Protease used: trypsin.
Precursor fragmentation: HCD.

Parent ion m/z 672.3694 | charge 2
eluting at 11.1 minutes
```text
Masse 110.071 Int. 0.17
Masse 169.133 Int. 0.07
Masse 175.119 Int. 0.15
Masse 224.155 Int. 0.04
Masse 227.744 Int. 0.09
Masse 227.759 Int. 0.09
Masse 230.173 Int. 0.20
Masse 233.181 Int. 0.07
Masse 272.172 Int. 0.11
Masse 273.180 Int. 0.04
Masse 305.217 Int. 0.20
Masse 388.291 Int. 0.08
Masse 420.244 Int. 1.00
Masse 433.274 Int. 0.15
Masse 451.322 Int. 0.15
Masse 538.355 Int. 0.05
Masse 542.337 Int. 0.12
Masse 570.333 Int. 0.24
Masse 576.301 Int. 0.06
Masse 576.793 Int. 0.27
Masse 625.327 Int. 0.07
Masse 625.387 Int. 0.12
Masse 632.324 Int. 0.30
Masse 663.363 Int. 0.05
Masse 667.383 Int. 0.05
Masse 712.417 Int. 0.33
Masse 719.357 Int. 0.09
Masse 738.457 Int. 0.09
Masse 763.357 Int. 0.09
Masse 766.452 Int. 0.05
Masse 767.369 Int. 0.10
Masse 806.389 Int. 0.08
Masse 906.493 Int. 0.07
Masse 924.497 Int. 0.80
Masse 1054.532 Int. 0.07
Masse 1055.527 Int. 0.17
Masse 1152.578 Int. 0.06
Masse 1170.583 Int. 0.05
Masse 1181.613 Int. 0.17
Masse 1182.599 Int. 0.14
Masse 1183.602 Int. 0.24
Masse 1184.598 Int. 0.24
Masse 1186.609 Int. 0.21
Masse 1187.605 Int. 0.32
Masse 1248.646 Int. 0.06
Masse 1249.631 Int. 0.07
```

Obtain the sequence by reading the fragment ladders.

The precursor's neutral mass is 1342.724 Da, given m/z 672.3694 and charge 2+.

Reading from the C-terminal end, the y series starts at water plus a proton (19.018):
y1 451.322: +432.304 = K(+304.21)
y2 538.355: +87.033 = S
y3 625.387: +87.032 = S
y4 712.417: +87.030 = S
y6 924.497: +212.080 = a mass that would fit D + P
From the final y ion to the full peptide (MH+): 419.23 = D with the terminal +304.21

From the N-terminus, the b series, with one proton (1.007) as its origin:
b1 420.244: +419.237 = D with the terminal +304.21
b3 632.324: +212.080 = a mass that would fit D + P
b4 719.357: +87.033 = S
b5 806.389: +87.032 = S
What remains between the final b ion and the whole peptide (MH+, less water)? 519.33 = a mass that would fit K(+304.21) + S

What the steps support is (tmtpro)-D{212.080}SSSK(tmtpro); they leave the rest open.

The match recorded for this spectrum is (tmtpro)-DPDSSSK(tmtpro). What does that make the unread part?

212.080 Da is PD, whose residues add up to 212.080.
Total: 1342.723 Da calculated, 1342.724 Da from the precursor.

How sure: 95%
Interpreted peaks: cleaved tag 305.217, b1 420.244, y1 451.322, y2 538.355, y3 625.387, b3 632.324, precursor-H2O 2+ 663.363, y4 712.417, b4 719.357, b5 806.389, y6-H2O 906.493, y6 924.497